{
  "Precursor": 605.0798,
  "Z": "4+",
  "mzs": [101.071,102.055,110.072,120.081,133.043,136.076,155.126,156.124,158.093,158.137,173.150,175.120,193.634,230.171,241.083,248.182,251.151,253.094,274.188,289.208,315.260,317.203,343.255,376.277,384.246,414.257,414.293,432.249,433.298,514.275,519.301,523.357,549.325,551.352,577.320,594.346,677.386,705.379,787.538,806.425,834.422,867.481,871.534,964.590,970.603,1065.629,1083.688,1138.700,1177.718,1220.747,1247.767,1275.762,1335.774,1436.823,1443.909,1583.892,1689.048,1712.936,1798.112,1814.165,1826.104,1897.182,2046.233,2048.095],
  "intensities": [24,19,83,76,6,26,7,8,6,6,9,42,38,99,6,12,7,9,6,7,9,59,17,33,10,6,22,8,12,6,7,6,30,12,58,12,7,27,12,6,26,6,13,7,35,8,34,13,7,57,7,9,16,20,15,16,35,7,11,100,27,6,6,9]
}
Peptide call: [TMT6plex]-SPYQEFTDHLVK[TMT6plex]THTR - confident, 99%
Modified residues: a TMT 6/10/11-plex tag on the N-terminus and a TMT 6/10/11-plex tag on K12
Error: -0.2 ppm
Explained intensity: 61%
Bond coverage: 13 of 15
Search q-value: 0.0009
Source protein: Small ribosomal subunit protein uS5 (RPS2, P15880)
Location: 264-279
Organism: Homo sapiens
Precursor neutral mass: 2416.290 Da
Order not shown by the fragments: T13-T15
Fragment ions: 175.120 y1, 514.275 y4, 871.534 y5, 970.603 y6, 1083.688 y7, 1220.747 y8, 1335.774 y9, 1436.823 y10, 1583.892 y11, 1712.936 y12, 317.203 b1, 414.257 b2, 577.320 b3, 705.379 b4, 834.422 b5, 158.093 y1-17, 289.208 a1, 549.325 a3, 677.386 a4, 806.425 a5, 251.151 HL internal, 253.094 DH internal, 101.071 Q immonium, 102.055 E immonium, 110.072 H immonium, 120.081 F immonium, 136.076 Y immonium, 230.171 tag ion

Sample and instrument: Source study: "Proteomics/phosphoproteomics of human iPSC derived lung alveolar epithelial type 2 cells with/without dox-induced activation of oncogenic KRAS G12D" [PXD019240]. Taxonomy: Homo sapiens. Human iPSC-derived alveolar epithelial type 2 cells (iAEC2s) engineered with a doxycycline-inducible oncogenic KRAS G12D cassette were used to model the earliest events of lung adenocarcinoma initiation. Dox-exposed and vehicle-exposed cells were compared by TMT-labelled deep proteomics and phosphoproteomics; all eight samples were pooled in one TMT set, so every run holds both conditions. Sample conditions: strain: iPSC line with NKX2-1 GFP and SFTPC tdTomato reporters; material: iPSC-derived alveolar epithelial type 2 cells; genotype: doxycycline-inducible KRAS G12D in AAVS1; extract: whole proteome; tmt mix: doxycycline vs vehicle. The peptides come from proteins digested with trypsin. The mass spectrometer used for acquisition was Q Exactive HF-X. Note that fragments of known charge are reported as if singly charged.